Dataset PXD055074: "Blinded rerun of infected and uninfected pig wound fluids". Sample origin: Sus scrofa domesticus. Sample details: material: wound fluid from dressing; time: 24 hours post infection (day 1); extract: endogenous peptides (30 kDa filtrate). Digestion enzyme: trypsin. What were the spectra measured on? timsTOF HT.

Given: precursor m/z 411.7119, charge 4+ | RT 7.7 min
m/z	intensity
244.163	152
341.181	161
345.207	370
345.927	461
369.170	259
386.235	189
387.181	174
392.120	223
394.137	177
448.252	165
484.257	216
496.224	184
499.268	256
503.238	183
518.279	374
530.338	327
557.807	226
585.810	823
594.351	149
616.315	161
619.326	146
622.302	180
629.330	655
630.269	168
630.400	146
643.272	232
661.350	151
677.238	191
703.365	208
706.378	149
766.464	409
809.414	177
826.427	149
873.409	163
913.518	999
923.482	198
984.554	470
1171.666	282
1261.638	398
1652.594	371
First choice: VESASGEAFHVGKTPK
Probability: 0.99
Modifications: none; Theoretical neutral mass: 1642.8315 Da; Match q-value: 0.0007; Termini: one end was not made by the enzyme; Stretches of unproven order: V1-A4, G6-E7, H10-V11, G12-K13, P15-K16
Ions assigned:
244.163	152	y2
341.181	161	?
345.207	370	y3
345.927	461	?
369.170	259	b4-H2O
386.235	189	int(VGKT)
387.181	174	b4
392.120	223	?
394.137	177	?
448.252	165	y8-H2O++
484.257	216	?
496.224	184	?
499.268	256	?
503.238	183	?
518.279	374	?
530.338	327	y5
557.807	226	?
585.810	823	y11++
594.351	149	?
616.315	161	?
619.326	146	?
622.302	180	?
629.330	655	y12++
630.269	168	?
630.400	146	?
643.272	232	?
661.350	151	?
677.238	191	?
703.365	208	?
706.378	149	?
766.464	409	y7
809.414	177	?
826.427	149	?
873.409	163	?
913.518	999	y8
923.482	198	?
984.554	470	y9
1171.666	282	?
1261.638	398	?
1652.594	371	?